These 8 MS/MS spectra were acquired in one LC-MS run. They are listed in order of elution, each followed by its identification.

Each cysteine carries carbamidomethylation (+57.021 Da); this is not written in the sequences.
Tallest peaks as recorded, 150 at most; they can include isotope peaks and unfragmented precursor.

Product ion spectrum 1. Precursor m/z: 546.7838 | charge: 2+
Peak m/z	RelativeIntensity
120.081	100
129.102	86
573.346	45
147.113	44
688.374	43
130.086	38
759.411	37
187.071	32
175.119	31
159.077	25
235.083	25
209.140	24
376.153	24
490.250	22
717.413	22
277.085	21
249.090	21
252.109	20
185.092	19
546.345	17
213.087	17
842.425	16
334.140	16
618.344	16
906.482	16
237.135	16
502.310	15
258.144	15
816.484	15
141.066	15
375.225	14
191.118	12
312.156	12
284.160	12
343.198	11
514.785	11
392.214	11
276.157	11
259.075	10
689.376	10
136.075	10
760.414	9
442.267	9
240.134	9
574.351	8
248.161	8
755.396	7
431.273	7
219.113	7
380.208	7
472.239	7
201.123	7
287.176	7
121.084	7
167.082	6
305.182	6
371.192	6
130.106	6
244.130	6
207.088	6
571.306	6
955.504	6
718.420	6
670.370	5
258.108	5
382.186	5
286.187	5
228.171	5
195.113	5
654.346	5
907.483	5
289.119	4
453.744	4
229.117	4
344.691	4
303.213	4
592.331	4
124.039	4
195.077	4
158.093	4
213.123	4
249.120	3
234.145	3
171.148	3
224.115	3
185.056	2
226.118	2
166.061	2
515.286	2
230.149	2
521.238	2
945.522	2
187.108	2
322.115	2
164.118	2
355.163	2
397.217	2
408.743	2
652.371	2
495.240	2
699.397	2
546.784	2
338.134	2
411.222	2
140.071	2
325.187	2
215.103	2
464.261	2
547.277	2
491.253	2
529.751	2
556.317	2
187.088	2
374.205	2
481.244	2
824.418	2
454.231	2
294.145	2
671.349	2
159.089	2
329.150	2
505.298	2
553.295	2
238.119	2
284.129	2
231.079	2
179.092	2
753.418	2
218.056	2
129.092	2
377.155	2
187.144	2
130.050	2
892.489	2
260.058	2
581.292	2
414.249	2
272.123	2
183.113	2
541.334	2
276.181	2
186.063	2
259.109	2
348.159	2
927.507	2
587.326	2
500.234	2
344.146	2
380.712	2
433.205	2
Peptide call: M[Oxidation]EVVKDVEK (confident, 99%)
Modifications: oxidation on M1
Monoisotopic mass: 1091.5533 Da
Matched intensity: 35%
Cleavages seen: 8 of 8
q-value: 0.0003
Fragment ions: 129.102 = y1-18, 130.086 = y1-17, 130.106 = y1-18+i, 147.113 = y1, 213.087 = b2-64, 249.090 = a2, 258.144 = y2-18, 259.075 = b2-18, 276.157 = y2, 277.085 = b2, 312.156 = b3-64, 343.198 = internal VKD, 344.146 = internal DVE, 348.159 = a3, 375.225 = y3, 376.153 = b3, 377.155 = b3+i, 408.743 = y7^2, 411.222 = b4-64, 442.267 = internal VVKD, 464.261 = y8-18^2, 472.239 = y4-18, 490.250 = y4, 491.253 = y4+i, 514.785 = precursor-64^2, 515.286 = precursor-64^2+i, 546.784 = precursor^2, 618.344 = y5, 654.346 = b6-64, 699.397 = y6-18, 717.413 = y6, 718.420 = y6+i, 753.418 = b7-64, 816.484 = y7, 927.507 = y8-18, 945.522 = y8

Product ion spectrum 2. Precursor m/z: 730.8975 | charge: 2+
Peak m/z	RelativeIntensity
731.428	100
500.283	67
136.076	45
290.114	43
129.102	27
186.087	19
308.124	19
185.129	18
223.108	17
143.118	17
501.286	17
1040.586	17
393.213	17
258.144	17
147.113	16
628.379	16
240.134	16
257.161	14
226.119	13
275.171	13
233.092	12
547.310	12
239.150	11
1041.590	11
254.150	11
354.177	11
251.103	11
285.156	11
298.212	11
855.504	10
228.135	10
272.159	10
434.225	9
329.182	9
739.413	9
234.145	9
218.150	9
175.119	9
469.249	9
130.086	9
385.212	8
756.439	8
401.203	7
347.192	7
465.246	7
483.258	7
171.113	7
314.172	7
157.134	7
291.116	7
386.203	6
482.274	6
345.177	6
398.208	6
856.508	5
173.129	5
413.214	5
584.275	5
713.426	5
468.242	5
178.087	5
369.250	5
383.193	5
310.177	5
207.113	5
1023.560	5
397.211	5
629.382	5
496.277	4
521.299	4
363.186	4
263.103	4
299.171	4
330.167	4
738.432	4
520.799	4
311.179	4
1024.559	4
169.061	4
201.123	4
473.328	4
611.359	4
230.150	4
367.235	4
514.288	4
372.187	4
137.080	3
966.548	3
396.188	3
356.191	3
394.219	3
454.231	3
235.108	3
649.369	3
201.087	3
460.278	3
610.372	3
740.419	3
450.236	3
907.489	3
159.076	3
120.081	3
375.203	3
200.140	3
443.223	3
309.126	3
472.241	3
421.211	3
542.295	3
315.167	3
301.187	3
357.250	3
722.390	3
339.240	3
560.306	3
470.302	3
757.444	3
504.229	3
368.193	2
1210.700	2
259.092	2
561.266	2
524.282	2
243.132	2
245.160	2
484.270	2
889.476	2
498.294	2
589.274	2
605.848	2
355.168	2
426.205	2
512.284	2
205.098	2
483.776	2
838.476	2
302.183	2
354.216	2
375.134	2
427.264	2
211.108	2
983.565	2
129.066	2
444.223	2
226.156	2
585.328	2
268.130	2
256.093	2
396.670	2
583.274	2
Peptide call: YSGIGQVQKPQQK (confident, 99%)
Modifications: none
Monoisotopic mass: 1459.7783 Da
Matched intensity: 54%
Cleavages seen: 11 of 12
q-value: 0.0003
Fragment ions: 129.102 = y1-18, 130.086 = y1-17, 136.076 = Imm-Y, 137.080 = Imm-Y+i, 143.118 = internal GI-28, 147.113 = y1, 171.113 = internal GI, 186.087 = internal GQ, 200.140 = internal QV-28, 223.108 = a2, 226.119 = internal PQ, 226.156 = internal KP, 228.135 = internal QV, 233.092 = b2-18, 251.103 = b2, 257.161 = y2-18, 258.144 = y2-17, 275.171 = y2, 285.156 = internal GQV, 290.114 = b3-18, 291.116 = b3-18+i, 299.171 = internal IGQ, 308.124 = b3, 309.126 = b3+i, 315.167 = internal SGIG, 354.177 = internal PQQ, 354.216 = internal QKP, 356.191 = internal QVQ, 386.203 = y3-17, 393.213 = a4, 394.219 = a4+i, 413.214 = internal GQVQ, 421.211 = b4, 482.274 = y4-18, 483.258 = y4-17, 483.776 = y8-17^2, 500.283 = y4, 501.286 = y4+i, 512.284 = y9-17^2, 520.799 = y9^2, 521.299 = y9^2+i, 605.848 = y11^2, 628.379 = y5, 629.382 = y5+i, 649.369 = y12^2, 722.390 = precursor-17^2, 739.413 = y6-17, 740.419 = y6-17+i, 756.439 = y6, 757.444 = y6+i, 838.476 = y7-17, 855.504 = y7, 856.508 = y7+i, 983.565 = y8, 1023.560 = y9-17, 1024.559 = y9-17+i, 1040.586 = y9, 1041.590 = y9+i, 1210.700 = y11

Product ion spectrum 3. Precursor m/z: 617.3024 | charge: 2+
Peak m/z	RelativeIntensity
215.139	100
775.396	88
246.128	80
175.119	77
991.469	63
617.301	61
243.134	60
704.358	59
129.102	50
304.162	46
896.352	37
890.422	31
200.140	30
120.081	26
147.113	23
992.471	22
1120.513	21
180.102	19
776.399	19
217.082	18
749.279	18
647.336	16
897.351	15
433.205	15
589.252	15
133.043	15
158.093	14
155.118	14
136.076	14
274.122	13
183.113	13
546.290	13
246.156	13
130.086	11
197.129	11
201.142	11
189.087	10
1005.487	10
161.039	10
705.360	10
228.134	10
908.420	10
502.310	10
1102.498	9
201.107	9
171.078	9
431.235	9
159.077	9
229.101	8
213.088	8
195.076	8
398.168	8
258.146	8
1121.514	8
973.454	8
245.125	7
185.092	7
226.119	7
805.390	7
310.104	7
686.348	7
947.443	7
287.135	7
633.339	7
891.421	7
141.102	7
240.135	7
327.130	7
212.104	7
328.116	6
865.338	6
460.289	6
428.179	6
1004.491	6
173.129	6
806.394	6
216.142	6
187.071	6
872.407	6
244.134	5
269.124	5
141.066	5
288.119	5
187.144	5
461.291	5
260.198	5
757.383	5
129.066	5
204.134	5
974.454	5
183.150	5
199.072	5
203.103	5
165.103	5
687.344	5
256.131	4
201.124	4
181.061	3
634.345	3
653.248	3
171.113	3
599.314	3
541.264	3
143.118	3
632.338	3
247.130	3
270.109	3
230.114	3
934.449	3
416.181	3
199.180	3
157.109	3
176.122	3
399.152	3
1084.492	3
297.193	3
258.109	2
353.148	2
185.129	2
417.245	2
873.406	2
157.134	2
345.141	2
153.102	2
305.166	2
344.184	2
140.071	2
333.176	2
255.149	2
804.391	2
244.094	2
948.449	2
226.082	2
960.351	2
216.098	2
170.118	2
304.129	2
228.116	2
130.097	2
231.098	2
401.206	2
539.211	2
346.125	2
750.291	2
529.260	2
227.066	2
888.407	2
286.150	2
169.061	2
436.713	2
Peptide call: IETDAGTIEER (confident, 99%)
Modifications: none
Monoisotopic mass: 1232.5885 Da
Matched intensity: 54%
Cleavages seen: 10 of 10
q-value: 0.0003
Fragment ions: 129.066 = internal AG, 141.066 = internal GT-18, 157.109 = y1-18, 158.093 = y1-17, 159.077 = internal GT, 175.119 = y1, 176.122 = y1+i, 187.071 = internal DA, 189.087 = internal TD-28, 199.072 = internal TD-18, 203.103 = internal ET-28, 212.104 = internal AGT-18, 213.088 = internal ET-18, 215.139 = a2, 216.142 = a2+i, 217.082 = internal TD, 230.114 = internal AGT, 231.098 = internal ET, 243.134 = b2, 244.094 = internal DAG, 270.109 = internal TDA-18, 286.150 = y2-18, 287.135 = y2-17, 288.119 = internal TDA, 304.162 = y2, 305.166 = y2+i, 328.116 = internal ETD-18, 344.184 = b3, 345.141 = internal TDAG, 346.125 = internal ETD, 401.206 = internal GTIE, 416.181 = y3-17, 433.205 = y3, 436.713 = y8-18^2, 529.260 = y4-17, 546.290 = y4, 617.301 = precursor^2, 647.336 = y5, 686.348 = y6-18, 704.358 = y6, 705.360 = y6+i, 757.383 = y7-18, 775.396 = y7, 776.399 = y7+i, 872.407 = y8-18, 873.406 = y8-18+i, 890.422 = y8, 891.421 = y8+i, 973.454 = y9-18, 974.454 = y9-18+i, 991.469 = y9, 992.471 = y9+i, 1102.498 = y10-18, 1120.513 = y10, 1121.514 = y10+i

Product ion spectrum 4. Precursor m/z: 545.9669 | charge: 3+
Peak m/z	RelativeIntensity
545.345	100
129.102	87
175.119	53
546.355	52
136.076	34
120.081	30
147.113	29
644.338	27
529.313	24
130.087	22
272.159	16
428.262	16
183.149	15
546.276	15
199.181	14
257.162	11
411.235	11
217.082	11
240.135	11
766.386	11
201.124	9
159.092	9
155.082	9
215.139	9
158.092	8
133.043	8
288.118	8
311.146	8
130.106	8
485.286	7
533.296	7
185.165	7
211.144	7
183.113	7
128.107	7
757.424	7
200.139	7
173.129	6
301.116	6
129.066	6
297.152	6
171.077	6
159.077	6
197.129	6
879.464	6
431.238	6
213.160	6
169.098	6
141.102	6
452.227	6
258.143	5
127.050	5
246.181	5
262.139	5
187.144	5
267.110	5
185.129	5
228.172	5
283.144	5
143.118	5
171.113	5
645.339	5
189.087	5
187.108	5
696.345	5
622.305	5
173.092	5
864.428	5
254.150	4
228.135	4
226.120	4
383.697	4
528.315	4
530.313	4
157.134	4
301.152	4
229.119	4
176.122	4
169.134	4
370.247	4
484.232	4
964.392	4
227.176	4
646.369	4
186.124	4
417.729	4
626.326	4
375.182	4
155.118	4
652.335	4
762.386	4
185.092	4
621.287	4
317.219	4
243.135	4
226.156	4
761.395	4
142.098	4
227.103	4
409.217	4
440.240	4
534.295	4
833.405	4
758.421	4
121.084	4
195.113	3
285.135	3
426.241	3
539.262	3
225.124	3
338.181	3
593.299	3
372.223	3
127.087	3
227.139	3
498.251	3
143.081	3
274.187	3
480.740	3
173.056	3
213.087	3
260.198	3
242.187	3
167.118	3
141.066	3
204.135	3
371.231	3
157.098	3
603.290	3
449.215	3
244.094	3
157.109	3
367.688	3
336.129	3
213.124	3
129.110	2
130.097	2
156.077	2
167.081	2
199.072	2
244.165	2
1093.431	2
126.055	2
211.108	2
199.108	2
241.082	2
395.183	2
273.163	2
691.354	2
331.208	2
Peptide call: GKEHSINIIDTPGVR (confident, 99%)
Modifications: none
Monoisotopic mass: 1634.8740 Da
Matched intensity: 21%
Cleavages seen: 11 of 14
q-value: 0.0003
Fragment ions: 157.109 = y1-18, 158.092 = y1-17, 169.098 = b2-17, 175.119 = y1, 176.122 = y1+i, 186.124 = b2, 254.150 = internal PGV, 257.162 = y2-17, 274.187 = y2, 331.208 = y3, 338.181 = internal HSI, 375.182 = b7-17^2, 383.697 = b7^2, 411.235 = y4-17, 428.262 = y4, 431.238 = b8-18^2, 440.240 = b8^2, 452.227 = b4, 529.313 = y5, 530.313 = y5+i, 539.262 = b5, 626.326 = y6-18, 644.338 = y6, 645.339 = y6+i, 757.424 = y7, 758.421 = y7+i, 766.386 = b7, 879.464 = b8

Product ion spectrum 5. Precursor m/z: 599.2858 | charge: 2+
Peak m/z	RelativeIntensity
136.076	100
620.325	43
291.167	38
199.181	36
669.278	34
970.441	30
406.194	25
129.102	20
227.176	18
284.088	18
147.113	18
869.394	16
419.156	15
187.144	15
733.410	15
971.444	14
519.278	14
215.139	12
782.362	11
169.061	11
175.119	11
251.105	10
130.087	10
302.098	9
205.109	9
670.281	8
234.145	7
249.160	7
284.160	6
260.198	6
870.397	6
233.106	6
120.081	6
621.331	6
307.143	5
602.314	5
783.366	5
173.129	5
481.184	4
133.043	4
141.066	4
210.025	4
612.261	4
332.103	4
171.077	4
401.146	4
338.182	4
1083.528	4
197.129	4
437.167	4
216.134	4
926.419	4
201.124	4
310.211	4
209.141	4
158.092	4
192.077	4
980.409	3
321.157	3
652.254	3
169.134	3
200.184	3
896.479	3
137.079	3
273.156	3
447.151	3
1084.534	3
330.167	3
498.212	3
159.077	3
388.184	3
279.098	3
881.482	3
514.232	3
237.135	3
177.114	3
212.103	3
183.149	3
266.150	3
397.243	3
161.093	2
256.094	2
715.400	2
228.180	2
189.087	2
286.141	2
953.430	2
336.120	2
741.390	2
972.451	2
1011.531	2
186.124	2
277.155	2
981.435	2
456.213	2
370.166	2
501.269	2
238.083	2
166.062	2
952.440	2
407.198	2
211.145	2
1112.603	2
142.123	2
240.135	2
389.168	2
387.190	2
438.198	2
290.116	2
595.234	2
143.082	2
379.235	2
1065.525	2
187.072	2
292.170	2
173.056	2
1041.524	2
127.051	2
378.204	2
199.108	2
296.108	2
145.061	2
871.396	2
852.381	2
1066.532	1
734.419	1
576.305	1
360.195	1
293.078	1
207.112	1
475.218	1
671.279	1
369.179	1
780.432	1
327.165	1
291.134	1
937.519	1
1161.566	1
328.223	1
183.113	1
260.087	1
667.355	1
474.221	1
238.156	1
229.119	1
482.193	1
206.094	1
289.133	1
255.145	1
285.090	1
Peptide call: EGDYITLDGSK (confident, 99%)
Modifications: none
Monoisotopic mass: 1196.5561 Da
Matched intensity: 51%
Cleavages seen: 9 of 10
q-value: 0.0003
Fragment ions: 127.051 = internal GS-18, 129.102 = y1-18, 130.087 = y1-17, 136.076 = Imm-Y, 137.079 = Imm-Y+i, 145.061 = internal GS, 147.113 = y1, 159.077 = a2, 169.061 = b2-18, 173.056 = internal GD, 187.072 = b2, 187.144 = internal IT-28, 197.129 = internal IT-18, 201.124 = internal LD-28, 215.139 = internal IT, 216.134 = y2-18, 229.119 = internal LD, 234.145 = y2, 249.160 = internal YI-28, 251.105 = internal DY-28, 260.087 = internal DGS, 273.156 = y3-18, 277.155 = internal YI, 279.098 = internal DY, 284.088 = b3-18, 285.090 = b3-18+i, 286.141 = internal LDG, 291.167 = y3, 292.170 = y3+i, 302.098 = b3, 330.167 = internal TLD, 336.120 = internal GDY, 360.195 = internal YIT-18, 378.204 = internal YIT, 387.190 = internal TLDG, 388.184 = y4-18, 389.168 = y4-17, 406.194 = y4, 407.198 = y4+i, 447.151 = b4-18, 501.269 = y5-18, 519.278 = y5, 602.314 = y6-18, 620.325 = y6, 621.331 = y6+i, 715.400 = y7-18, 733.410 = y7, 734.419 = y7+i, 896.479 = y8
Likely also present: ILTSIGNCYR, 2+, precursor 598.81. Ions: 175.119 = y1, 227.176 = b2, 328.223 = b3, 338.182 = y2, 498.212 = y3, 669.278 = y5, 782.362 = y6, 869.394 = y7, 970.441 = y8, 1083.528 = y9

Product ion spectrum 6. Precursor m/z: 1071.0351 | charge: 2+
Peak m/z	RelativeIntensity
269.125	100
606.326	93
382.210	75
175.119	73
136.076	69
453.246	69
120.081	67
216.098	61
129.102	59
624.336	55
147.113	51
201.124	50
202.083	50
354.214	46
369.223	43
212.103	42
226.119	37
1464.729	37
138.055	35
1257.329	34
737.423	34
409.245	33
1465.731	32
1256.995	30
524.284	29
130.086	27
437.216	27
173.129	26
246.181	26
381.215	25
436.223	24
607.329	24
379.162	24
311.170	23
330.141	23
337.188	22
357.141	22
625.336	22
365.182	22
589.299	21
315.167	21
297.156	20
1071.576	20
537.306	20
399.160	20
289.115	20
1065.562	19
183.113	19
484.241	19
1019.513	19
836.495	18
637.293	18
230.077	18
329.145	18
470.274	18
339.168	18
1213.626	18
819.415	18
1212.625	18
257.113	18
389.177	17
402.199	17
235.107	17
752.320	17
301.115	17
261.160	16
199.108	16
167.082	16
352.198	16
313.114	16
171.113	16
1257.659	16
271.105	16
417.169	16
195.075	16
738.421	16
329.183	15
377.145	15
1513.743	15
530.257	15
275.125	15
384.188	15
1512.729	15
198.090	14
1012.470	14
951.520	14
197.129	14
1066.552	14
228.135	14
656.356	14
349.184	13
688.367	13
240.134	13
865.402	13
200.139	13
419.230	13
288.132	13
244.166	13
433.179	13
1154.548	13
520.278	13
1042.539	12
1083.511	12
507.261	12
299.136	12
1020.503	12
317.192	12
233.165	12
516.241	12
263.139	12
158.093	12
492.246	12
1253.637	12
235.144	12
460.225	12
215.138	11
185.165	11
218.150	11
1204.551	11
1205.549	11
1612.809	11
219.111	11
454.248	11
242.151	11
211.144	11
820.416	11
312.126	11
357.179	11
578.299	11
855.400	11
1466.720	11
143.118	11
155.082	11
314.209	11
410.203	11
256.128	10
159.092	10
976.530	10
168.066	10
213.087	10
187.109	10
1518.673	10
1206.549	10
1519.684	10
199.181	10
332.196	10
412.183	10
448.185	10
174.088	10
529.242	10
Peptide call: ISNSQVDNAFNDVLSQYVK (confident, 99%)
Modifications: none
Monoisotopic mass: 2140.0437 Da
Matched intensity: 35%
Cleavages seen: 15 of 18
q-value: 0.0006
Fragment ions: 120.081 = Imm-F, 129.102 = y1-18, 130.086 = y1-17, 136.076 = Imm-Y, 147.113 = y1, 173.129 = a2, 183.113 = b2-18, 201.124 = b2, 246.181 = y2, 271.105 = internal SNS-18, 289.115 = internal SNS, 297.156 = b3-18, 301.115 = internal DNA, 311.170 = internal LSQ-18, 315.167 = b3, 329.145 = internal VDN, 329.183 = internal LSQ, 330.141 = internal NSQ, 377.145 = internal FND, 379.162 = internal SQY, 384.188 = b4-18, 402.199 = b4, 409.245 = y3, 448.185 = internal DNAF, 492.246 = internal LSQY, 520.278 = y4-17, 524.284 = y9-18^2, 530.257 = b5, 537.306 = y4, 606.326 = y5-18, 607.329 = y5-18+i, 624.336 = y5, 625.336 = y5+i, 737.423 = y6, 738.421 = y6+i, 836.495 = y7, 951.520 = y8, 1065.562 = y9, 1212.625 = y10, 1213.626 = y10+i, 1512.729 = y13, 1513.743 = y13+i

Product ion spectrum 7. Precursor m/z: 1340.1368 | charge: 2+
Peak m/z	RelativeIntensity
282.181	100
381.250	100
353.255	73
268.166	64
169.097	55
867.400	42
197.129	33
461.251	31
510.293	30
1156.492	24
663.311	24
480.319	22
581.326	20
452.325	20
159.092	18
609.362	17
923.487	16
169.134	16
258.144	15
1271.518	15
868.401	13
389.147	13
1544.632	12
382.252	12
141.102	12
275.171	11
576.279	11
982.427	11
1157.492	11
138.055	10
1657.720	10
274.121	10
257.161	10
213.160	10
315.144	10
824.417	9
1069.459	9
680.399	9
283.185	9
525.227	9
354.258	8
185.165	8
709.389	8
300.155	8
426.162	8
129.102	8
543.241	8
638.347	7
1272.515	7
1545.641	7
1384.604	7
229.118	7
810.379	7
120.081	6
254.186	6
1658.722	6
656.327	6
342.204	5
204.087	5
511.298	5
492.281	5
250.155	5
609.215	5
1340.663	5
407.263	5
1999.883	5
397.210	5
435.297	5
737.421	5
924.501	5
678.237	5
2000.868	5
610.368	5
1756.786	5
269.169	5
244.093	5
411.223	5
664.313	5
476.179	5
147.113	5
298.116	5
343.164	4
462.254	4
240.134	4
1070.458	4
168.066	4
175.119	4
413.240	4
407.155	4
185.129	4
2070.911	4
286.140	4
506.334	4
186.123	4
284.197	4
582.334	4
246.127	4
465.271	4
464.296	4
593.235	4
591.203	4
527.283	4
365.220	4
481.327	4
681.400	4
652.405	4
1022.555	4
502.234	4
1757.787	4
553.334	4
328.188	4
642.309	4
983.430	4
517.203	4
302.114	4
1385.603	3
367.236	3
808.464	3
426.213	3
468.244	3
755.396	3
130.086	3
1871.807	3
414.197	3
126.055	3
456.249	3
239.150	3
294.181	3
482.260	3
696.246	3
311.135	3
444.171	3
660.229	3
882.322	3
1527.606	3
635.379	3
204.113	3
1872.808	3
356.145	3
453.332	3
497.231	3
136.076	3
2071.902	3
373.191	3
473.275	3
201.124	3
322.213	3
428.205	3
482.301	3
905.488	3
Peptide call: VPALVEAGADVLCIDSSDGFSDWQK (confident, 99%)
Modifications: only the fixed ones
Monoisotopic mass: 2678.2534 Da
Matched intensity: 82%
Cleavages seen: 23 of 24
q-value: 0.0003
Fragment ions: 120.081 = Imm-F, 129.102 = y1-18, 130.086 = y1-17, 141.102 = internal PA-28, 147.113 = y1, 159.092 = Imm-W, 169.097 = internal PA, 169.134 = a2, 185.129 = internal AL, 185.165 = internal LV-28, 197.129 = b2, 201.124 = internal VE-28, 213.160 = internal LV, 229.118 = internal VE, 244.093 = internal GAD, 246.127 = internal LC-28, 250.155 = b3-18, 257.161 = y2-18, 258.144 = y2-17, 268.166 = b3, 269.169 = b3+i, 274.121 = internal LC, 275.171 = y2, 282.181 = internal PAL, 283.185 = internal PAL+i, 284.197 = internal ALV, 286.140 = internal ADV, 300.155 = internal VEA, 302.114 = internal DW, 315.144 = internal WQ, 328.188 = internal DVL, 342.204 = internal LVE, 343.164 = internal GADV, 353.255 = a4, 354.258 = a4+i, 373.191 = internal VLC, 381.250 = b4, 382.252 = b4+i, 389.147 = internal CID, 407.155 = internal SDGF, 413.240 = internal ALVE, 452.325 = a5, 453.332 = a5+i, 461.251 = y3, 462.254 = y3+i, 476.179 = internal CIDS, 480.319 = b5, 481.327 = b5+i, 502.234 = internal LCID, 510.293 = internal PALVE, 511.298 = internal PALVE+i, 517.203 = internal SDWQ, 576.279 = y4, 581.326 = internal PALVEA, 582.334 = internal PALVEA+i, 609.362 = b6, 610.368 = b6+i, 652.405 = a7, 663.311 = y5, 664.313 = y5+i, 680.399 = b7, 681.400 = b7+i, 737.421 = b8, 808.464 = b9, 810.379 = y6, 867.400 = y7, 868.401 = y7+i, 923.487 = b10, 982.427 = y8, 983.430 = y8+i, 1022.555 = b11, 1069.459 = y9, 1070.458 = y9+i, 1156.492 = y10, 1157.492 = y10+i, 1271.518 = y11, 1272.515 = y11+i, 1384.604 = y12, 1385.603 = y12+i, 1527.606 = y13-17, 1544.632 = y13, 1545.641 = y13+i, 1657.720 = y14, 1658.722 = y14+i, 1756.786 = y15, 1757.787 = y15+i, 1871.807 = y16, 1872.808 = y16+i, 1999.883 = y18, 2070.911 = y19, 2071.902 = y19+i

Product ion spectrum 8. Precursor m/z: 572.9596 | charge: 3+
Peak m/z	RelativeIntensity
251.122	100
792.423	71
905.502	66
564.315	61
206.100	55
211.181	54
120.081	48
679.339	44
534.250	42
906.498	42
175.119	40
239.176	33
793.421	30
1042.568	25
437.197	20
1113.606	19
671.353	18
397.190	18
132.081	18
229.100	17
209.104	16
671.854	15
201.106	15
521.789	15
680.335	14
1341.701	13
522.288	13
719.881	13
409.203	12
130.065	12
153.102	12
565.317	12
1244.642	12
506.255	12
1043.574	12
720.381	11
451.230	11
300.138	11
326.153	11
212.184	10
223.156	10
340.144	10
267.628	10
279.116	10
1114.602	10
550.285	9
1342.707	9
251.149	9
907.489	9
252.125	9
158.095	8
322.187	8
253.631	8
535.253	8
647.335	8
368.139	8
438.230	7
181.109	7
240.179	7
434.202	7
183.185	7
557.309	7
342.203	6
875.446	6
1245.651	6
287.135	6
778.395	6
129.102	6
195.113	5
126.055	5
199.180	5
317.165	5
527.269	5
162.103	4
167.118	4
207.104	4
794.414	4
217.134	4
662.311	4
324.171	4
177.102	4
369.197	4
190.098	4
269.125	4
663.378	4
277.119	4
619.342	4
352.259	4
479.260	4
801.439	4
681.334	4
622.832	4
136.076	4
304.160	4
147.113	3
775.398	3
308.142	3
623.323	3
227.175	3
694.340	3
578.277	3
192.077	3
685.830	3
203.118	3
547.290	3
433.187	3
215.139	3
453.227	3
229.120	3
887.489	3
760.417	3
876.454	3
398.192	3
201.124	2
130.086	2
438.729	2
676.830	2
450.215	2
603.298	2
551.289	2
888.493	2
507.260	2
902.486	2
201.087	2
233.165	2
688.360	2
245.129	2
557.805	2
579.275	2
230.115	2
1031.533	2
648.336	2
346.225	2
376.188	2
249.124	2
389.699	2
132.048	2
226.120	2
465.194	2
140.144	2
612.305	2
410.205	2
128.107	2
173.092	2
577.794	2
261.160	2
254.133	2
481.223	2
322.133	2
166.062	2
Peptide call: MFPPMAHILDLFER (confident, 99%)
Modifications: none
Monoisotopic mass: 1715.8528 Da
Matched intensity: 69%
Cleavages seen: 12 of 13
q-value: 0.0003
Fragment ions: 120.081 = Imm-F, 158.095 = y1-17, 167.118 = internal PP-28, 175.119 = y1, 181.109 = internal AH-28, 195.113 = internal PP, 199.180 = internal IL-28, 201.106 = internal PM-28, 201.124 = internal LD-28, 209.104 = internal AH, 217.134 = internal FP-28, 223.156 = internal HI-28, 226.120 = y3^2, 227.175 = internal IL, 229.100 = internal PM, 229.120 = internal LD, 233.165 = internal LF-28, 245.129 = internal FP, 249.124 = internal FE-28, 251.122 = a2, 251.149 = internal HI, 252.125 = a2+i, 261.160 = internal LF, 277.119 = internal FE, 279.116 = b2, 287.135 = y2-17, 300.138 = internal PMA, 304.160 = y2, 322.187 = internal AHI, 326.153 = internal PPM, 340.144 = internal MAH, 342.203 = internal ILD, 376.188 = internal DLF, 397.190 = internal PPMA, 398.192 = internal PPMA+i, 434.202 = y3-17, 437.197 = internal PMAH, 451.230 = y3, 453.227 = internal MAHI, 479.260 = internal HILD, 521.789 = y8^2, 522.288 = y8^2+i, 534.250 = internal PPMAH, 535.253 = internal PPMAH+i, 547.290 = y4-17, 550.285 = internal PMAHI, 551.289 = internal PMAHI+i, 557.309 = y9^2, 564.315 = y4, 565.317 = y4+i, 622.832 = y10^2, 647.335 = internal PPMAHI, 648.336 = internal PPMAHI+i, 662.311 = y5-17, 671.353 = y11^2, 671.854 = y11^2+i, 679.339 = y5, 719.881 = y12^2, 720.381 = y12^2+i, 775.398 = y6-17, 792.423 = y6, 793.421 = y6+i, 905.502 = y7, 906.498 = y7+i, 1042.568 = y8, 1043.574 = y8+i, 1113.606 = y9, 1114.602 = y9+i, 1244.642 = y10, 1245.651 = y10+i, 1341.701 = y11, 1342.707 = y11+i

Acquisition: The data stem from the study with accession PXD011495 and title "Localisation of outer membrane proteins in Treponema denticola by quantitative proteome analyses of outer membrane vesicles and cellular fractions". Sample source (organism): Treponema denticola ATCC 35405. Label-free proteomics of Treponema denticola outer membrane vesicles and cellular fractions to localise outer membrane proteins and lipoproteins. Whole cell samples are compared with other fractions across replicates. The proteins were cleaved with trypsin. Tandem mass spectra were obtained on Q Exactive by means of HCD fragmentation.